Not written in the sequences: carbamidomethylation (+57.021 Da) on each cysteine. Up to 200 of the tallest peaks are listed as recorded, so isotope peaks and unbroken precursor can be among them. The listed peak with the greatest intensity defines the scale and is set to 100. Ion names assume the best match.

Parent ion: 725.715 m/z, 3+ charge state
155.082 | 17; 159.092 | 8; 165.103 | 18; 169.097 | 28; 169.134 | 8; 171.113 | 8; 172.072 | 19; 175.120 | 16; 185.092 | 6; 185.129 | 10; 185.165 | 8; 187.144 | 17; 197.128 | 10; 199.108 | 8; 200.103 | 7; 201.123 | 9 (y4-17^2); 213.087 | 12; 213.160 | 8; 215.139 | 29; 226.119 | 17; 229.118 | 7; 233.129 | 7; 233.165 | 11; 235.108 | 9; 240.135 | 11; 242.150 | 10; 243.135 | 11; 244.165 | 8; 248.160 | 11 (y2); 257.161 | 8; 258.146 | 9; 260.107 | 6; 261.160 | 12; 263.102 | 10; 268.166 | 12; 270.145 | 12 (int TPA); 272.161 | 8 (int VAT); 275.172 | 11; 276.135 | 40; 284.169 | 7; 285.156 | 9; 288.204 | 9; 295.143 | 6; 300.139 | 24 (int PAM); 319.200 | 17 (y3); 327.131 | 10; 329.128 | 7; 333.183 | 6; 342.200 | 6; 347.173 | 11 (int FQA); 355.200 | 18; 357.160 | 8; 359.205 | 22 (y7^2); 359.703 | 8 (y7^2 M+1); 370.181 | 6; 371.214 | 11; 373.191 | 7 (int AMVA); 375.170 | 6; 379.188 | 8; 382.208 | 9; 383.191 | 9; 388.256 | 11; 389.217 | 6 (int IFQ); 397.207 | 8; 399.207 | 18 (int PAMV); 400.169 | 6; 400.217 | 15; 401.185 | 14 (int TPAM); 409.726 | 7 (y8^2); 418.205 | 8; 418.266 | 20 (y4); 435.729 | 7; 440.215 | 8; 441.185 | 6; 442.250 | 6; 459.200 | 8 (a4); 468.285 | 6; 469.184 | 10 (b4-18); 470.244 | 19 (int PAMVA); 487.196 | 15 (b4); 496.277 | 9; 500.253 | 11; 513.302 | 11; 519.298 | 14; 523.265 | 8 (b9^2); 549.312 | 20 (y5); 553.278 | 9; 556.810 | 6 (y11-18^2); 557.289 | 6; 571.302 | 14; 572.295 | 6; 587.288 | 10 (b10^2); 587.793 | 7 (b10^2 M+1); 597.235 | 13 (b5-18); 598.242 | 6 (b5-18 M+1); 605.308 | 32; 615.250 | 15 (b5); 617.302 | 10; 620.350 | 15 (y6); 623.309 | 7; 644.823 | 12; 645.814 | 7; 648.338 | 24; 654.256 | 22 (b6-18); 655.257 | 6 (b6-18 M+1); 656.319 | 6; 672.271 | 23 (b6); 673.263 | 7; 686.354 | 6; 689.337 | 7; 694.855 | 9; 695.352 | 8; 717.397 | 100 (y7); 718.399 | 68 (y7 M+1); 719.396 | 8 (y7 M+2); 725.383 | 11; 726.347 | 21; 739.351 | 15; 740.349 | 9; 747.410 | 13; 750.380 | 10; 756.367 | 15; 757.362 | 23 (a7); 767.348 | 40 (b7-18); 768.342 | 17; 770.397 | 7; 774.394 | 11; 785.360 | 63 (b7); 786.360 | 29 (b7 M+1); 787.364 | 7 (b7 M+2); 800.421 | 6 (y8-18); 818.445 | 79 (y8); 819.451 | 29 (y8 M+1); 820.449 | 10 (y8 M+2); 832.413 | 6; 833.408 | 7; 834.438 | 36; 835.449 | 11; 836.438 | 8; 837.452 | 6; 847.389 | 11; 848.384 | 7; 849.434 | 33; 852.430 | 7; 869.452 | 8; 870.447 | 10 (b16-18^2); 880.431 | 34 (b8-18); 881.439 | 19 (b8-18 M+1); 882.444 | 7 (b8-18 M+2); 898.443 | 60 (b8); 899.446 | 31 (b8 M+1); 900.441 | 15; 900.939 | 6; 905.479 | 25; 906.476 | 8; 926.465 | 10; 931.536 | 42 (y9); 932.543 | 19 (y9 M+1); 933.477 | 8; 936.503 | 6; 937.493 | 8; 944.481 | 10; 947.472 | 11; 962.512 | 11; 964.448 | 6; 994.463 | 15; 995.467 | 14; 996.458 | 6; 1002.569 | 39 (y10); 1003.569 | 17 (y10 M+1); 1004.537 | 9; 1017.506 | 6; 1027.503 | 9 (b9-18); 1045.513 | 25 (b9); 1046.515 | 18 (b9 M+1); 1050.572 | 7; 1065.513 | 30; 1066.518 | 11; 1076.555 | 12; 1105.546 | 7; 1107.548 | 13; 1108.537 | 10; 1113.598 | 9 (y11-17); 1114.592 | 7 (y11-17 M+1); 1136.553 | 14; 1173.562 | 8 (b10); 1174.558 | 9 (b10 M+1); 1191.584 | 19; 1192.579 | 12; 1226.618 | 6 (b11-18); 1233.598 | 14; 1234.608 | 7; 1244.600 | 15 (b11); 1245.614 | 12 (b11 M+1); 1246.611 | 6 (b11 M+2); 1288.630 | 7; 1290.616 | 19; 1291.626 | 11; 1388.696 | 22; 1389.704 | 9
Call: EYGHQGIIFQAITPAMVATK
Confidence: almost certain
Modifications: none | Chemical formula: C99H155N25O28S | Intensity explained: 45% | Bond coverage: 15 of 19 | Neutral mass: 2174.123 Da | Order not fixed by the main ion series: E1-H4, T19-K20
Further peaks fit a co-eluting peptide: ELVLFSNLDNER (2+, m/z 724.87): y1 175.120, b2 243.135, b3 342.200, y3 418.205, y7 847.389, y8 994.463, y9 1107.548

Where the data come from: Proteins were proteolysed with trypsin. The spectra were recorded with HCD fragmentation.